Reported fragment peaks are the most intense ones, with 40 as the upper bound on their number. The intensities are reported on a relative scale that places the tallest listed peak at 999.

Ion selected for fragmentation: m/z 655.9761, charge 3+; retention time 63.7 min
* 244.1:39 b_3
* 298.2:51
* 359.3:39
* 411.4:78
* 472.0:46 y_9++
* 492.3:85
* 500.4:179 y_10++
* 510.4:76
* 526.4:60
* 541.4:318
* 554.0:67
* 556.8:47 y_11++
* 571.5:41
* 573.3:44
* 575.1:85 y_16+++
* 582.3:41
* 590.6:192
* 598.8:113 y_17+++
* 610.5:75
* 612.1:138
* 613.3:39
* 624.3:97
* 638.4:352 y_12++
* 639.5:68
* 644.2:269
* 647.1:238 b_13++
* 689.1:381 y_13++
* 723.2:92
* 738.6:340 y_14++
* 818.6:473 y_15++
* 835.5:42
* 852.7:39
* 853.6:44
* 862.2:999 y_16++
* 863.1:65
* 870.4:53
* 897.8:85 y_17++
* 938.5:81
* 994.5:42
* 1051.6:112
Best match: DGASC[+57.0215]VTYIGPNGAGHYVK
Match probability: 99%
Modified residues: carbamidomethylation on C5 | Formula: C85H128N24O28S | Share of listed intensity explained: 59% | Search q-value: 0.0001 | From protein: 6-phosphogluconate dehydrogenase, decarboxylating (gnd, Q931R3) | Taxon: Staphylococcus aureus | Precursor neutral mass: 1964.906 Da

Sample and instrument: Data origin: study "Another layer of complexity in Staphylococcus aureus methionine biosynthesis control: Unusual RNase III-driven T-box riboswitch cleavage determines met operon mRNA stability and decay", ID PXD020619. The sample derives from Staphylococcus aureus subsp. aureus str. Newman. Digested with trypsin. MS/MS fragmentation: CID. Low-resolution MS/MS; allow 0.5 m/z on fragment masses.